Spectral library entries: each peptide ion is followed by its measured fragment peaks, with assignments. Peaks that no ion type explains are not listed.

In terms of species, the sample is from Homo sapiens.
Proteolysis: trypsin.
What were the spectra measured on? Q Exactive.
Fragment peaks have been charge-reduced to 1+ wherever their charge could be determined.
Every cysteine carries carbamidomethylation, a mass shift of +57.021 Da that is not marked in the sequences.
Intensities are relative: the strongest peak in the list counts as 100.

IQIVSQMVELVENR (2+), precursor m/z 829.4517
    m/z:175.1194 height:5 ion:y1
    m/z:225.1221 height:8 ion:b2-NH3
    m/z:242.1491 height:100 ion:b2
    m/z:289.1613 height:5 ion:y2
    m/z:355.2339 height:25 ion:b3
    m/z:418.2058 height:8 ion:y3
    m/z:630.3529 height:6 ion:y5
    m/z:759.3940 height:6 ion:y6
    m/z:858.4641 height:14 ion:y7
    m/z:989.5054 height:21 ion:y8
    m/z:1117.5619 height:17 ion:y9
    m/z:1204.5918 height:92 ion:y10
    m/z:1303.6583 height:58 ion:y11
    m/z:1416.7345 height:15 ion:y12
Certainty: 99%